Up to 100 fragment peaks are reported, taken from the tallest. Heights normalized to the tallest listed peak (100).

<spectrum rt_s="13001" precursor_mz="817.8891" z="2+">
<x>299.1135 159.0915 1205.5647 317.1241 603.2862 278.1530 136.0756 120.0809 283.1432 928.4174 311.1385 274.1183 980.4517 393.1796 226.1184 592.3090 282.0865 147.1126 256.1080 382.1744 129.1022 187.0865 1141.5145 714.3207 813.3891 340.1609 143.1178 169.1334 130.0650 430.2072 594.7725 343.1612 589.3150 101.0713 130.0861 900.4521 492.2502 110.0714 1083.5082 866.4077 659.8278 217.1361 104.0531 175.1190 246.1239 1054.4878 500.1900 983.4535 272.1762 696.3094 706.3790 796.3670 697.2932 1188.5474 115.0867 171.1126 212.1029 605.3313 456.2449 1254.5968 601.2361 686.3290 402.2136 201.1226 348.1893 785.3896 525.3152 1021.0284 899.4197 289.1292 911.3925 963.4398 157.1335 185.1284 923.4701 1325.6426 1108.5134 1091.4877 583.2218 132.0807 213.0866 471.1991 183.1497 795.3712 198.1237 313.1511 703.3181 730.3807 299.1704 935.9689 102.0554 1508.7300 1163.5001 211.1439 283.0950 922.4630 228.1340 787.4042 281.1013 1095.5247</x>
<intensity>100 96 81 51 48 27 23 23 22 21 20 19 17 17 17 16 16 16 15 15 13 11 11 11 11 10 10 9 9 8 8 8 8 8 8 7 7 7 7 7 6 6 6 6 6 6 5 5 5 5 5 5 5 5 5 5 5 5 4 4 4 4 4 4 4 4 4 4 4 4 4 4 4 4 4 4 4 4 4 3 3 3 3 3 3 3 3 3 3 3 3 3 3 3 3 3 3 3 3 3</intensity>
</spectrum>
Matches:
  [+43.0058]-SWLPQNC[+57.0215]TLVDMK (almost certain, 99%)
Modified residues: carbamylation on the N-terminus and carbamidomethylation on C7 | Precursor error: +2.7 ppm | Intensity explained: 56% | Source protein: Bifunctional phosphoribosylaminoimidazole carboxylase/phosphoribosylaminoimidazole succinocarboxamide synthetase (PAICS, P22234) | Residues: 179-191 | Precursor neutral mass: 1633.764 Da | Residues the ladder does not order: S1-W2
Peaks accounted for: b2-H2O (299.1135) | imm(W) (159.0915) | y10 (1205.5647) | b2 (317.1241) | y10++ (603.2862) | y2 (278.1530) | y8 (980.4517) | y3 (393.1796) | internal-PQ (226.1184) | y1 (147.1126) | y1-H2O (129.1022) | internal-PQNC[+57.0215]TL (714.3207) | internal-PQN (340.1609) | b3 (430.2072) | y10-NH3++ (594.7725) | imm(Q) (101.0713) | y1-NH3 (130.0861) | y4 (492.2502) | y7 (866.4077) | y11++ (659.8278) | imm(M) (104.0531) | internal-PQNC[+57.0215] (500.1900) | y6 (706.3790) | y10-NH3 (1188.5474) | y5 (605.3313) | internal-PQNC[+57.0215]T (601.2361) | a3 (402.2136) | a2 (289.1292) | y9 (1108.5134) | y9-NH3 (1091.4877) | internal-LP-CO (183.1497) | internal-PQ-CO (198.1237) | internal-LP (211.1439)

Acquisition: Taxon: Homo sapiens. Sample details: material: cell line; strain: KURAMOCHI. The peptides result from digestion with trypsin. Fragmentation mode: HCD.